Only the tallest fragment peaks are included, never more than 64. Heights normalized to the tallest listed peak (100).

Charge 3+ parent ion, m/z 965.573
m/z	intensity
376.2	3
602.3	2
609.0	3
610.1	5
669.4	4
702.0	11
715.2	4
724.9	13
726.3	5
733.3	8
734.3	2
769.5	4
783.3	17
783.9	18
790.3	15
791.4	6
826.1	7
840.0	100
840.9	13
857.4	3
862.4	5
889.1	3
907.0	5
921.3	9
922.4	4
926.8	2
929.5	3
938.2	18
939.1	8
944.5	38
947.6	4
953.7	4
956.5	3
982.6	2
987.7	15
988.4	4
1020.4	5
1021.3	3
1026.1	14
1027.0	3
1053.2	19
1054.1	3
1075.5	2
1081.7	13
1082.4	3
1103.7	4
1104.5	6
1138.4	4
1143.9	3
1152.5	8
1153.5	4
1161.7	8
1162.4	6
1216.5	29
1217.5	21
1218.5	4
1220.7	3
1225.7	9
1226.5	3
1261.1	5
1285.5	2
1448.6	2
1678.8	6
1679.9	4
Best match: (+229.16)-ILGK(+229.16)EFQQYLPVVMGPLM(+15.99)K(+229.16)
Est. probability: 0.99
Modified residues: a TMT 6/10/11-plex tag on the N-terminus, a TMT 6/10/11-plex tag on K4, oxidation on M18 and a TMT 6/10/11-plex tag on K19; Intensity explained: 56%; Cleavages seen: 8 of 18; Source protein: Importin-5 (IPO5, O00410); Observed mass: 2893.697 Da
Ions assigned:
ion	m/z
y1	376.2
y9^2+	609.0
b8^2+	702.0
y4-H2O	715.2
y4	733.3
y4 iso1	734.3
b9^2+	783.9
y5	790.3
y5 iso1	791.4
b10^2+	840.0
y6	921.3
y6 iso1	922.4
b12^2+	938.2
b13^2+	987.7
y7	1020.4
y7 iso1	1021.3
b14^2+	1053.2
b15^2+	1081.7
y9	1216.5
y9 iso1	1217.5
b10	1678.8
b10 iso1	1679.9

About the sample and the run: Taxonomy: Homo sapiens. Conditions of this sample: material: cultured cells (cell lysate); medium: RPMI with 10% FBS. Proteolytic enzyme: trypsin. Instrument: Orbitrap Fusion Lumos, CID. Fragment m/z values are accurate only to about 0.5.